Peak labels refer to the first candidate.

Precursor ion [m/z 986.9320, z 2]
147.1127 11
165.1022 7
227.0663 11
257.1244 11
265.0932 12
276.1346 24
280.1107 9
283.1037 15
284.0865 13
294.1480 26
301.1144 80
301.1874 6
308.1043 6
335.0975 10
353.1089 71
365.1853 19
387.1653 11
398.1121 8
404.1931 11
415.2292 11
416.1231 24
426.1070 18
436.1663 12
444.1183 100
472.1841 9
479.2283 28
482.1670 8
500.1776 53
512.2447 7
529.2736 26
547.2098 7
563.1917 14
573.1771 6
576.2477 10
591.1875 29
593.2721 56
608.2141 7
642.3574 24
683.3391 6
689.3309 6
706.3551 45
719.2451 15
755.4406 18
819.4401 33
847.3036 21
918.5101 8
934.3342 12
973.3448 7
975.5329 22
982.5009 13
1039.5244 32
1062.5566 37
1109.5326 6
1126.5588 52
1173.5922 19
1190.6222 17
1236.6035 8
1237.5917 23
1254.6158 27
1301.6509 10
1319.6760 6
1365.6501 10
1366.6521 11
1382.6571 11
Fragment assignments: -
Matches: none found

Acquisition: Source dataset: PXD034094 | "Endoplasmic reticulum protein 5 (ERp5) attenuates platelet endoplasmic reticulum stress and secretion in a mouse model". The sample analysed here came from Mus musculus. Recorded for this sample: genotype: wild type; material: platelet releasate; treatment: thrombin 0.5 U/ml; time: 5 min; sex: male. Cleavage enzyme: trypsin. Spectra were recorded on Q Exactive HF using HCD fragmentation.